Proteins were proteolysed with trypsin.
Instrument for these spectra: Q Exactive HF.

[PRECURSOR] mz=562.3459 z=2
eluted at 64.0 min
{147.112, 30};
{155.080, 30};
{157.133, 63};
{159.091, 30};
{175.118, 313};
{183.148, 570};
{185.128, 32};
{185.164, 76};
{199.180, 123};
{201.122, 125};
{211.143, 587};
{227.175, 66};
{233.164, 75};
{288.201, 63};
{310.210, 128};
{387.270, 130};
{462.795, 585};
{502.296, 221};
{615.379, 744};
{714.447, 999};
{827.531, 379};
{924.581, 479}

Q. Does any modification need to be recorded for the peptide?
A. No, there is none to report.

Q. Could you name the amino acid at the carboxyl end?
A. Arginine [R].

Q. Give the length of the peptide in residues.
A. Length: 11 residues.

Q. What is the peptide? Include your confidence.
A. AGAPLVLDVLR (99%)

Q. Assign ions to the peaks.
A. 714.447 -> y6, 615.379 -> y5, 211.143 -> int. PL, 462.795 -> y8^2, 183.148 -> int. PL-CO, 924.581 -> y8, 827.531 -> y7, 175.118 -> y1, 502.296 -> y4, 387.270 -> y3, 310.210 -> int. PLV, 288.201 -> y2